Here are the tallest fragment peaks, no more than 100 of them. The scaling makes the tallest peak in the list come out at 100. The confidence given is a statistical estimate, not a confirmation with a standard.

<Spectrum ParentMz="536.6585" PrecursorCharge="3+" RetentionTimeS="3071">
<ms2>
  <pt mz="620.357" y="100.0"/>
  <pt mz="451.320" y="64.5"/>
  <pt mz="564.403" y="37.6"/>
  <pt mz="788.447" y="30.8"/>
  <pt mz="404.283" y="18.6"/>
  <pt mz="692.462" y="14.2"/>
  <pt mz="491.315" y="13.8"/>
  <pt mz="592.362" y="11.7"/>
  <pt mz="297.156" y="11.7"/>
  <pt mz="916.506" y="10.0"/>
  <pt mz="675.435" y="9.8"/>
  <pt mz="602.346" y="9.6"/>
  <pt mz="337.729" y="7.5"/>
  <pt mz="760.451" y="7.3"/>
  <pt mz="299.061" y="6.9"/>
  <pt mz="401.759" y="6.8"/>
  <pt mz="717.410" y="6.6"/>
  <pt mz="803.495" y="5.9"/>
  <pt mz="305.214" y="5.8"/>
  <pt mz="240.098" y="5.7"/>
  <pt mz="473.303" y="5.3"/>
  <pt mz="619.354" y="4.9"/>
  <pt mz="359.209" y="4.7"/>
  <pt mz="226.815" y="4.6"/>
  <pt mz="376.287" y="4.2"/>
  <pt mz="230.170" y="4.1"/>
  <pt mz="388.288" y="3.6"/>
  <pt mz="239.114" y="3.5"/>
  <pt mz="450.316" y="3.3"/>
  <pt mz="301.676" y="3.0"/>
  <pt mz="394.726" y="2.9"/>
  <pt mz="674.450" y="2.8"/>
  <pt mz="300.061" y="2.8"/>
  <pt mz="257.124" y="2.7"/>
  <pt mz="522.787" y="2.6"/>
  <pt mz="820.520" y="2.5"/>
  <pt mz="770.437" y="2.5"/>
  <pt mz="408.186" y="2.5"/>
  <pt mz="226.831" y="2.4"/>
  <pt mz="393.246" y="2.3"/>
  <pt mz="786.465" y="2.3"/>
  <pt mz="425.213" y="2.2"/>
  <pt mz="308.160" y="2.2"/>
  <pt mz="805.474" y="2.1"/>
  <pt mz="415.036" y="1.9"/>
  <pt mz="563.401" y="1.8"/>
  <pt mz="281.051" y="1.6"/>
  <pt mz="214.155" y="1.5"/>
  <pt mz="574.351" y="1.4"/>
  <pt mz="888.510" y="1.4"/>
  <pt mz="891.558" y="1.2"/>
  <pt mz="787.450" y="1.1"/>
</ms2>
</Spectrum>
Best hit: [TMTpro]-VSEPAQQLK[TMTpro] - 99%
Elemental formula: C59[13C]14H124N14[15N]4O21 | Calculated monoisotopic mass: 1606.9540 Da | Mass error: -0.2 ppm | Matched intensity: 81% | Bonds covered: 8 of 8 | Protein: DUF4340 domain-containing protein (Bd1026, Q6MP40) | Species: Bdellovibrio bacteriovorus | Order taken from the database: none
Peak identities: 451.320 [y1+]; 564.403 [y2+]; 692.462 [y3+]; 820.520 [y4+]; 891.558 [y5+]; 404.283 [b1+]; 491.315 [b2+]; 620.357 [b3+]; 717.410 [b4+]; 788.447 [b5+]; 916.506 [b6+]; 674.450 [y3-H2O+]; 675.435 [y3-NH3+]; 803.495 [y4-NH3+]; 473.303 [b2-H2O+]; 602.346 [b3-H2O+]; 770.437 [b5-H2O+]; 376.287 [a1+]; 592.362 [a3+]; 760.451 [a5+]; 888.510 [a6+]; 257.124 [int QQ]; 297.156 [int PAQ]; 425.213 [int PAQQ]; 305.214 [intact tag]

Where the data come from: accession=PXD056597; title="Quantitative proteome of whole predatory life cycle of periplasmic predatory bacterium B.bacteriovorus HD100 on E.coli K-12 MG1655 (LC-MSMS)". Taxon: Bdellovibrio bacteriovorus HD100. Conditions of this sample: strain: HD100 and K-12 MG1655; material: cell pellet; genotype: wild type; medium: Ca/HEPES buffer. The digest was prepared with trypsin. The experiment used Orbitrap Fusion Lumos as its mass spectrometer.